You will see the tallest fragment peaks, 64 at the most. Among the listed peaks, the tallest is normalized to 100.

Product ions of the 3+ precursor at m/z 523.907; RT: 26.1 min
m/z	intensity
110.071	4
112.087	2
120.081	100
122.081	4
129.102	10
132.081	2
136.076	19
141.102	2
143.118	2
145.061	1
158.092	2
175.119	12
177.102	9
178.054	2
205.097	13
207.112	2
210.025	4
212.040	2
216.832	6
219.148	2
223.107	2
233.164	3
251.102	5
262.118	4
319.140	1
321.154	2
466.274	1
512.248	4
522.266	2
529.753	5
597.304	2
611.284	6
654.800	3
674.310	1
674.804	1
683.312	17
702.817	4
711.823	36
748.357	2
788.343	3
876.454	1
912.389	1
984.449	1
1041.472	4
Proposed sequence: FGGSYGGRFESSYR
How sure: 99%
Alternatives: none found
Modifications: none | Chemical formula: C70H96N20O22 | Calculated monoisotopic mass: 1568.7008 Da | Matched intensity: 81% | Bond coverage: 7 of 13 | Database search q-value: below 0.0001 | Protein's organism: Homo sapiens | Neutral mass: 1568.699 Da
Interpreted peaks:
120.081  imm(F)
711.823  y13 2+
136.076  imm(Y)
683.312  y12 2+
205.097  b2
175.119  y1
177.102  a2
611.284  y10 2+
529.753  y9 2+
251.102  internal SY
512.248  y4
1041.472  y9-NH3
702.817  y13-H2O 2+
262.118  b3
654.800  y11 2+
158.092  y1-NH3
223.107  internal SY-CO
112.087  imm(R-NH3)
984.449  y8-NH3
145.061  internal GS
674.804  y12-NH3 2+
912.389  b9-NH3
674.310  y12-H2O 2+

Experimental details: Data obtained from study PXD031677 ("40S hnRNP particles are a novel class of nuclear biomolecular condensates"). The specimen is from Homo sapiens. The digestion used trypsin.